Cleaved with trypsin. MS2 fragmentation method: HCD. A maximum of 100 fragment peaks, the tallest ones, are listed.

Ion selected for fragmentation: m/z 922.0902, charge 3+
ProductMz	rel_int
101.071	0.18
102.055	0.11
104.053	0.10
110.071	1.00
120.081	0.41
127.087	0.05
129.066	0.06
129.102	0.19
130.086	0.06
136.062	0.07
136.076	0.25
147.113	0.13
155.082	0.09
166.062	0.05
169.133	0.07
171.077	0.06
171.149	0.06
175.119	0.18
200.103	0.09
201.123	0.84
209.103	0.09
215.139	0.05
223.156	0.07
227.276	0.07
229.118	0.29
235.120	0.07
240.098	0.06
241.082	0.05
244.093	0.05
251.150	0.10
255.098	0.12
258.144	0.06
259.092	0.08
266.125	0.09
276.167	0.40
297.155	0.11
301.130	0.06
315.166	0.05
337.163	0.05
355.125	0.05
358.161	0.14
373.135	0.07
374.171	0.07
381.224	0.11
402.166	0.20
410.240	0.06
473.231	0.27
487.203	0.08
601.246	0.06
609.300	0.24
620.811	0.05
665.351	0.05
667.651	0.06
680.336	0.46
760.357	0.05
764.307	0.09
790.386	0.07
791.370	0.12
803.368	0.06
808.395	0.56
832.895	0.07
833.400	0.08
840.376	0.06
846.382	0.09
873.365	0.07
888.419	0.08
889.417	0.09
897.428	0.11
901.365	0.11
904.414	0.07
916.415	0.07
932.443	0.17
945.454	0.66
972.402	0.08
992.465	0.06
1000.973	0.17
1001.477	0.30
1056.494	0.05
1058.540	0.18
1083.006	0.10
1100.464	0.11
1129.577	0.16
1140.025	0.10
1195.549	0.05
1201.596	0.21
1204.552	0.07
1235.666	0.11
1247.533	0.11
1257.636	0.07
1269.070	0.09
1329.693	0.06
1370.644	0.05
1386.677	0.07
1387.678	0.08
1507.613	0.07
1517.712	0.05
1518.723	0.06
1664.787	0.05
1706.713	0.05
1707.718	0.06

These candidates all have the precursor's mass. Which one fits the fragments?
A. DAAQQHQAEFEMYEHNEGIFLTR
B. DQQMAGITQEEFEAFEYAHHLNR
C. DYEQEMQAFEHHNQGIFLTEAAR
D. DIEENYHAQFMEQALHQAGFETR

Pick D, DIEENYHAQFMEQALHQAGFETR. In terms of matched b and y ions, the counts are 2 for A, 5 for B, 1 for C and 27 for D.

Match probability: 99%
What each peak is:
175.119	y1
276.167	y2
609.300	y5
680.336	y6
808.395	y7
945.454	y8
473.231	y8(2+)
1058.540	y9
1129.577	y10
1257.636	y11
1386.677	y12
1517.712	y13
1664.787	y14
832.895	y14(2+)
932.443	y16(2+)
1000.973	y17(2+)
229.118	b2
358.161	b3
487.203	b4
601.246	b5
764.307	b6
901.365	b7
972.402	b8
1100.464	b9
1247.533	b10
1507.613	b12
1706.713	b14
790.386	y7-H2O
791.370	y7-NH3
620.811	y11-NH3(2+)
888.419	y15-NH3(2+)
992.465	y17-NH3(2+)
201.123	a2
916.415	parent-NH3(3+)
129.066	AG internal
200.103	AQ internal
209.103	HA internal
223.156	LH-CO internal
241.082	EE-H2O internal
244.093	EN internal
251.150	LH internal
259.092	EE internal
266.125	HQ internal
301.130	YH internal
337.163	HAQ internal
355.125	EEN-H2O internal
373.135	EEN internal
101.071	Imm-Q
102.055	Imm-E
104.053	Imm-M
110.071	Imm-H
120.081	Imm-F
136.076	Imm-Y
833.400	y14(2+) iso1
1001.477	y17(2+) iso1
1387.678	y12 iso1
1518.723	y13 iso1
1707.718	b14 iso1